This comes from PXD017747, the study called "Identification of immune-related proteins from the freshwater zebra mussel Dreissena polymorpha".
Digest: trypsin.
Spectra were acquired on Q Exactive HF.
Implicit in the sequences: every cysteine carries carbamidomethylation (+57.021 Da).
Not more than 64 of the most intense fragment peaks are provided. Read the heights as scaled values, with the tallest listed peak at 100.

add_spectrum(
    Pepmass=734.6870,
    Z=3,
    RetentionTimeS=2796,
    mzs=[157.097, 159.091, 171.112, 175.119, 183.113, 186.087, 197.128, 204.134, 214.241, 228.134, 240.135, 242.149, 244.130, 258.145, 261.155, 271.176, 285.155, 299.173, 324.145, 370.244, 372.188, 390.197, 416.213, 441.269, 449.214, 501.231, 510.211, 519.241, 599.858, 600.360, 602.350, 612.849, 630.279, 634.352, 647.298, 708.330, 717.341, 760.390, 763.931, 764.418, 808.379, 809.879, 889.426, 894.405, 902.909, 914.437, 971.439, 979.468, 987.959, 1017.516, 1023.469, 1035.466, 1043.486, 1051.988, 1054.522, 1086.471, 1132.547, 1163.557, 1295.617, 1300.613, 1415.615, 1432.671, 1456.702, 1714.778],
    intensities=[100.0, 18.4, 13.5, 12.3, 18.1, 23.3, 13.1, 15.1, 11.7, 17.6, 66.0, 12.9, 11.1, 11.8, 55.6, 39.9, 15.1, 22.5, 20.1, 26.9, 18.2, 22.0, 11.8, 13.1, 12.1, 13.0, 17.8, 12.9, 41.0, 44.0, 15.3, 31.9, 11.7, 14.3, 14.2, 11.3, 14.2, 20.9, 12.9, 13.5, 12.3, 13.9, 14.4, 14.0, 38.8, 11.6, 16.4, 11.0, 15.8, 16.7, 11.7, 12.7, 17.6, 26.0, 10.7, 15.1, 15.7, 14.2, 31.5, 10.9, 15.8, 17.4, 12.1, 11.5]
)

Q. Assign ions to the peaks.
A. 261.155 y2 +KN; 390.197 y3 +E; 519.241 y4 +E; 647.298 y5 +Q; 760.390 y6 +L; 889.426 y7 +E; 1017.516 y8 +K; 1132.547 y9 +D; 1295.617 y10 +Y; 1432.671 y11 +H; 809.879 y12++ +W; 902.909 y14++ +GE; 987.959 y16++ +GL; 1023.469 y17++ +A; 1051.988 y18++ +G; 157.097 b2 +VG; 228.134 b3 +A; 285.155 b4 +G; 244.130 y2-NH3; 372.188 y3-H2O; 501.231 y4-H2O; 630.279 y5-NH3; 708.330 y11-NH3++; 894.405 y14-NH3++; 1043.486 y18-NH3++; 171.112 int. GL; 186.087 int. GAG; 240.135 int. KE-H2O; 242.149 int. LQ; 258.145 int. KE; 299.173 int. GAGL; 324.145 int. WH; 510.211 int. GEWH; 159.091 W immonium

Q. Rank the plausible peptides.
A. VGAGLGEWHYDKELQEEKN - 0.99

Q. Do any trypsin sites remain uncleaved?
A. Missed cleavages: 2; C-terminal to K12 and K18.

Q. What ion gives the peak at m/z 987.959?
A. The signal at m/z 987.959 corresponds to y16++, namely the last 16 residues (GLGEWHYDKELQEEKN), charge 2+.

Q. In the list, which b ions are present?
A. b2, b3 and b4.

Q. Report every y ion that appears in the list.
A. y2, y3, y4, y5, y6, y7, y8, y9, y10, y11, y12, y14, y16, y17 and y18.